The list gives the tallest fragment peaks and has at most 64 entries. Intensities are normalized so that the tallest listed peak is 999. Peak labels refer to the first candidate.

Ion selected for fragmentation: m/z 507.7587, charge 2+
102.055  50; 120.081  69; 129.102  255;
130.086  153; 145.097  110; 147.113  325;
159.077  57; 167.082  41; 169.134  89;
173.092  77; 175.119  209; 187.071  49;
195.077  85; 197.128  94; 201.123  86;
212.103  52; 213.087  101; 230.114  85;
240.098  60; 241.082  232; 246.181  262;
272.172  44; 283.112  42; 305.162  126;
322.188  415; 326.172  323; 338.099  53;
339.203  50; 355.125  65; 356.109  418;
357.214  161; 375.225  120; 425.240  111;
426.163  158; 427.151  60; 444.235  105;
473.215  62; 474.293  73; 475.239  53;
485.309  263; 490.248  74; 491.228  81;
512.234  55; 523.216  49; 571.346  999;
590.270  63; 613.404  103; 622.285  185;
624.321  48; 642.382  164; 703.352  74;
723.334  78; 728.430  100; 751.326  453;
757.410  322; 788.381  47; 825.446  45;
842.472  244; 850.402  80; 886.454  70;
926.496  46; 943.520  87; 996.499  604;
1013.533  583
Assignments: 147.113: y1; 246.181: y2; 375.225: y3; 474.293: y4; 571.346: y5; 642.382: y6; 757.410: y7; 886.454: y8; 129.102: y1-H2O; 130.086: y1-NH3; 357.214: y3-H2O; 240.098: b2-H2O; 241.082: b2-NH3; 355.125: b3-H2O; 356.109: b3-NH3; 426.163: b4-H2O; 427.151: b4-NH3; 523.216: b5-H2O; 622.285: b6-H2O; 751.326: b7-H2O; 850.402: b8-H2O; 230.114: a2; 159.077: int DA-CO; 169.134: int PV-CO; 187.071: int DA; 197.128: int PV; 326.172: int PVE; 425.240: int PVEV; 102.055: immonium E
Putative peptide: QEDAPVEVK, 99%
PTMs: none
Calculated monoisotopic mass: 1013.5029 Da
Precursor mass error: -0.1 ppm
Matched intensity: 56%
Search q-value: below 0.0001
Observed mass: 1013.503 Da

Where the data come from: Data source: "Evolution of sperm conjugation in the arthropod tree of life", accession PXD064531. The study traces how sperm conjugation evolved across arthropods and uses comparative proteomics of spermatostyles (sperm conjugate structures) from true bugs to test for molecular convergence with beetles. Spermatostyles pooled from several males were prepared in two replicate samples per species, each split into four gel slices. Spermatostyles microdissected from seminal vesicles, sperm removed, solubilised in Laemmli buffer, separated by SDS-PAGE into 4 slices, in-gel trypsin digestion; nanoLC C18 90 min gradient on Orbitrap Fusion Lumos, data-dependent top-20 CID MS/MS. Sample details: organism: Cuerna striata; material: spermatostyles (pooled from several males); extract: SDS-PAGE gel slice, in-gel tryptic digest; fraction: gel slice 2. Proteolysis was carried out with trypsin. MS used: Orbitrap Fusion Lumos.